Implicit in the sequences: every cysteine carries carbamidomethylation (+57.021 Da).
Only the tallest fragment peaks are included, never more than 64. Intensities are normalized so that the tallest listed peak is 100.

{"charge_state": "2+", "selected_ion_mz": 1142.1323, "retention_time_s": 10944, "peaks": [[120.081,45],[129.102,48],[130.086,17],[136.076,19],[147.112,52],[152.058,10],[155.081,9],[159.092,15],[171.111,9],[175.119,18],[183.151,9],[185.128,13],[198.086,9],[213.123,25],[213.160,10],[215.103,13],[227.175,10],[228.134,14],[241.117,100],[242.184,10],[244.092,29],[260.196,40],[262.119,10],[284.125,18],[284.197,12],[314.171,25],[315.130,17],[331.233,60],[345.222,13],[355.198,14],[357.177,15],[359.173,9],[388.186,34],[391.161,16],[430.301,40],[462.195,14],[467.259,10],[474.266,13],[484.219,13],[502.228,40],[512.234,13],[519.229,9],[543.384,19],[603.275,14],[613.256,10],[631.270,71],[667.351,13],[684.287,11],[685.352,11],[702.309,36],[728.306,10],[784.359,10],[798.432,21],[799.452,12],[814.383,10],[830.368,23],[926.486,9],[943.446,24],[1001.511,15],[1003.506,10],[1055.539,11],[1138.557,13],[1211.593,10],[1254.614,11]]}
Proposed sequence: (+26)-VDFNEAQLKENLEALLVALK, 0.90
PTMs: an acetaldehyde adduct on the N-terminus
Calculated mass: 2282.2522 Da
Error: -0.9 ppm
Matched intensity: 71%
Protein match: Large ribosomal subunit protein uL1 (rplA, B4EYV2)
Species: Proteus mirabilis
Residues the ladder does not order: V1-D2, K9-L15
Assigned peaks:
120.081: F immonium
129.102: y1-H2O
130.086: y1-NH3
147.112: y1
171.111: internal VA
185.128: internal AL
213.123: a2
213.160: internal LV
227.175: internal LL
228.134: internal NL
241.117: b2
242.184: y2-H2O
244.092: internal NE
260.196: y2
262.119: internal FN
284.197: internal LVA
314.171: internal LEA
315.130: internal NEA
331.233: y3
357.177: internal ENL
388.186: b3
391.161: internal FNE
430.301: y4
462.195: internal FNEA
484.219: b4-H2O
502.228: b4
543.384: y5
603.275: a5
613.256: b5-H2O
631.270: b5
702.309: b6
830.368: b7
943.446: b8

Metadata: The study's record names Candida albicans and Proteus mirabilis HI4320. Sample details: strain: HI4320; medium: KBM cell culture medium; treatment: none (unconditioned medium); time: 5 h. The digestion used trypsin. Acquired on Q Exactive HF.